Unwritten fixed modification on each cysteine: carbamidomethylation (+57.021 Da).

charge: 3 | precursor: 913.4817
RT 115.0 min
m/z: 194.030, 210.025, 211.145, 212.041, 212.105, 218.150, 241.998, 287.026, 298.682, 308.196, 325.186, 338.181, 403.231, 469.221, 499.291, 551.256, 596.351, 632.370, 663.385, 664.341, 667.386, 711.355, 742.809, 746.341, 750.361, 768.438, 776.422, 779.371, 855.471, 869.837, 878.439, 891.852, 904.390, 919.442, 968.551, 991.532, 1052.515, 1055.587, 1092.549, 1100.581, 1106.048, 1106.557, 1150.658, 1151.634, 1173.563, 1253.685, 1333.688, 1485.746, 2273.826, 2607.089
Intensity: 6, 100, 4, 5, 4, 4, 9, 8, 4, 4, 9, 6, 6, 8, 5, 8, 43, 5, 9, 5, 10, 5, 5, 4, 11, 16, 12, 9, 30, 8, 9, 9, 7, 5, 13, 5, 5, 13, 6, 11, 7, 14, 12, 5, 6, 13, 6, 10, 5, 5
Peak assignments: 298.682 = y_5 2+, 308.196 = internal PPL, 325.186 = internal PLN, 338.181 = b_3, 469.221 = b_4, 499.291 = y_4, 596.351 = y_5, 667.386 = y_6, 768.438 = y_7, 776.422 = b_7, 855.471 = y_8, 968.551 = y_9, 1055.587 = y_10, 1100.581 = b_10, 1253.685 = y_12, 1485.746 = b_14
Top candidate: LSHMPPLPLNPSSNPTSLSTAPPVQR
P(correct): 0.90
Formula: C120H196N34O37S
Monoisotopic mass: 2737.4221 Da
Precursor mass error: +0.4 ppm
Intensity explained: 39%
Cleavages seen: 12 of 25
Source protein: B-cell CLL/lymphoma 9 protein (Bcl9, Q9D219)
Location: 813-838

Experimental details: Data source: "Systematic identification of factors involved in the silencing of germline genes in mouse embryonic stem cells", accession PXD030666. The sample material stems from Mus musculus. Sample details: material: embryonic stem cells; genotype: Usp7 knockout; treatment: anti-USP7 immunoprecipitation; extract: USP7 immunoprecipitate. Digest: trypsin. MS/MS acquired on Q Exactive Plus.